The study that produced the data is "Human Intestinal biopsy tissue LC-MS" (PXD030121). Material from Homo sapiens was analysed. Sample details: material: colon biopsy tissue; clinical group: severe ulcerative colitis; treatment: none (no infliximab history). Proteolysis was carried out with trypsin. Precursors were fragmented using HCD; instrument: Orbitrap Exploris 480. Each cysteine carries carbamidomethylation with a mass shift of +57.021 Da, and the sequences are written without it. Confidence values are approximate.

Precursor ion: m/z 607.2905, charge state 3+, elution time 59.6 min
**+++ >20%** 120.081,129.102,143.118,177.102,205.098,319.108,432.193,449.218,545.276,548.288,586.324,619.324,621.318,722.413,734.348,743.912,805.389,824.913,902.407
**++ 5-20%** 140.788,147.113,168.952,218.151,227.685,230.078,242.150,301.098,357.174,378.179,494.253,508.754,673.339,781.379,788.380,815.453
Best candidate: CSALLQDNIADAVACAK [99%]
Calculated monoisotopic mass: 1818.8604 Da
Precursor error: -5.9 ppm
Share of listed intensity explained: 56%
Bond coverage: 13 of 16
Source protein: Lysozyme C (LYZ, P61626)
Protein positions: 99-115
Taxon: Homo sapiens
Specificity: one end was not made by the enzyme
Assignments: 129.102 is y1-H2O, 147.113 is y1, 218.151 is y2, 230.078 is int. DN, 242.150 is int. LQ, 301.098 is b3-H2O, 319.108 is b3, 378.179 is y3, 432.193 is b4, 449.218 is y4, 545.276 is b5, 548.288 is y5, 619.324 is y6, 673.339 is b6, 734.348 is y7, 805.389 is y8, 902.407 is b8